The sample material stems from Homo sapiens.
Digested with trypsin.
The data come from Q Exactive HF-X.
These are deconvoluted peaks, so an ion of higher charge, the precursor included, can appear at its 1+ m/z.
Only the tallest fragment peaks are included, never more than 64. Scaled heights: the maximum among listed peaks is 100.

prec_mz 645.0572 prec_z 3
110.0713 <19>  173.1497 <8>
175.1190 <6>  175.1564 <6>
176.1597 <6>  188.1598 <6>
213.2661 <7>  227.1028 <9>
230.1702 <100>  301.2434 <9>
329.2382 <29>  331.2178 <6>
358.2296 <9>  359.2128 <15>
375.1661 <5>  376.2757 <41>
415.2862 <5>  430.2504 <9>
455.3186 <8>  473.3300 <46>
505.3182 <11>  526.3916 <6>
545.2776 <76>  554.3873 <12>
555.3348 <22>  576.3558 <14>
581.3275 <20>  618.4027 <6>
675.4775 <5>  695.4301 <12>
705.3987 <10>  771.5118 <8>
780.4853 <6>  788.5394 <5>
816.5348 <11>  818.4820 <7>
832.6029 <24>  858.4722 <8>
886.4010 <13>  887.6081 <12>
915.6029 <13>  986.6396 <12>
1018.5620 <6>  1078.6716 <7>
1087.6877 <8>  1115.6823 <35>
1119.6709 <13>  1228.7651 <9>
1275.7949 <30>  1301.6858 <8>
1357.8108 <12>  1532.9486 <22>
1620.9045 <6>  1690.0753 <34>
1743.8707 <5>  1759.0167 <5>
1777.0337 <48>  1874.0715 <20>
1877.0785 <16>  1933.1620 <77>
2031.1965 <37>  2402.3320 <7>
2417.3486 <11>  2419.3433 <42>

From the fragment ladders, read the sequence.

Taking the precursor at m/z 645.0572 with its charge of 3+, we get a neutral mass of 1932.150 Da.

Starting from water plus a proton (19.018), the y series reads from the C-terminus:
y1 376.2757: +357.2579 = K(+229.16)
y2 505.3182: +129.0425 = E
y3 576.3558: +71.0376 = A
y4 705.3987: +129.0429 = E
y5 818.4820: +113.0833 = L/I
y7 1018.5620: +200.0800 = a mass that would fit A + E
From: last y ion; to: whole peptide (MH+); difference: 914.60 = a stretch that the mass alone does not identify

b series from the N-terminal end, starting value H+ (1.007):
b1 358.2296: +357.2223 = Q with the terminal +229.16
b3 816.5348: +458.3052 = a mass that would fit K(+229.16) + T
b4 915.6029: +99.0681 = V
b5 986.6396: +71.0367 = A
b6 1115.6823: +129.0427 = E
b7 1228.7651: +113.0828 = L/I
b8 1357.8108: +129.0457 = E
(MH+ - H2O) less the final b ion: 557.34 = a stretch that the mass alone does not identify

The steps fix (+229.16)-Q[gap 458.3052]VAELEAEK(+229.16), where a mass stands for residues that they leave open. I and L are not distinguished.

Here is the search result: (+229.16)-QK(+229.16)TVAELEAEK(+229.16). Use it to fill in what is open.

- K(+229.16)T: calculated 458.306, observed 458.3052
The peptide's calculated mass is 1932.150 Da.

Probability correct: 0.99
Peaks accounted for:
  230.1702 cleaved tag
  358.2296 b1+
  376.2757 y1+
  505.3182 y2+
  576.3558 y3+
  705.3987 y4+
  788.5394 a3+
  816.5348 b3+
  818.4820 y5+
  887.6081 a4+
  915.6029 b4+
  986.6396 b5+
  1018.5620 y7+
  1087.6877 a6+
  1115.6823 b6+
  1228.7651 b7+
  1357.8108 b8+
  1933.1620 precursor+